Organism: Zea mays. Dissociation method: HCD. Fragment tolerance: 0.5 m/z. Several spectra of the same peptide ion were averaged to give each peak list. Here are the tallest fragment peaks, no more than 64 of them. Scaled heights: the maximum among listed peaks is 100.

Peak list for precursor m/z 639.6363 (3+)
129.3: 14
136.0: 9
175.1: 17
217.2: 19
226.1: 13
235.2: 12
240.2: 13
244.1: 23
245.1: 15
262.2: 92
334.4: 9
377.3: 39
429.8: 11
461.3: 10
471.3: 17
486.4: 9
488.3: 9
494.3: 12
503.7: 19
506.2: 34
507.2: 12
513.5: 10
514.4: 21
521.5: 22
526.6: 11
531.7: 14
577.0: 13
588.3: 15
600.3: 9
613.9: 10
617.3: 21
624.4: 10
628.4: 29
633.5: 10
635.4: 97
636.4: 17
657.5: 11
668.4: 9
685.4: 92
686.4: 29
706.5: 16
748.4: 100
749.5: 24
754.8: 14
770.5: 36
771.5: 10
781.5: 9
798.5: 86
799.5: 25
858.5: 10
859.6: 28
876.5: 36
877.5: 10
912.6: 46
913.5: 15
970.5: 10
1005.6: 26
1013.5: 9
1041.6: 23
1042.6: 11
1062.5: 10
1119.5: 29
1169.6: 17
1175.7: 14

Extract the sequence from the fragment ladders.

Precursor record: m/z 639.6363 | charge 3+ | neutral mass 1915.887 Da.

y series | from C-terminus | start H2O + H+ (19.018):
y1 175.1: +156.1 = R
y2 262.2: +87.1 = S
y3 377.3: +115.1 = D
y4 506.2: +128.9 = E
y5 635.4: +129.2 = E
y6 748.4: +113.0 = L/I
y7 876.5: +128.1 = K/Q
y8 1005.6: +129.1 = E
y9 1119.5: +113.9 = N
From the final y ion to the full peptide (MH+): 797.4 = a gap, left open

Take a proton (1.007) as the start and read the b series from the N-terminus:
b? 514.4: +513.4 = a gap, left open
b? 628.4: +114.0 = N
b? 685.4: +57.0 = G
b? 798.5: +113.1 = L/I
b? 912.6: +114.1 = N
b? 1041.6: +129.0 = E
b? 1169.6: +128.0 = K/Q

These singly charged ions give only part of the sequence: [513.4]NGLNE(K/Q)LEEDSR. Read L as L or I.

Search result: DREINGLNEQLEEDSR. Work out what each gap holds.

Gap 513.4 -> DREI (513.255)
Its calculated mass is 1915.887 Da, and the precursor gives 1915.887.

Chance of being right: 99%
Matched peaks:
175.1 y(1)
244.1 a(2) or y(2)-H2O
262.2 y(2)
377.3 y(3)
486.4 a(4)
488.3 y(4)-H2O
506.2 y(4)
507.2 y(4) isotope
514.4 b(4)
521.5 b(9) 2+
628.4 b(5)
635.4 y(5)
636.4 y(5) isotope
657.5 a(6)
668.4 b(6)-NH3
685.4 b(6)
686.4 b(6) isotope
706.5 b(12) 2+
748.4 y(6)
749.5 y(6) isotope
770.5 a(7) or b(13) 2+
781.5 b(7)-NH3
798.5 b(7)
799.5 b(7) isotope
858.5 y(7)-H2O
876.5 y(7)
877.5 y(7) isotope
912.6 b(8)
913.5 b(8) isotope
1005.6 y(8)
1041.6 b(9)
1042.6 b(9) isotope
1119.5 y(9)
1169.6 b(10)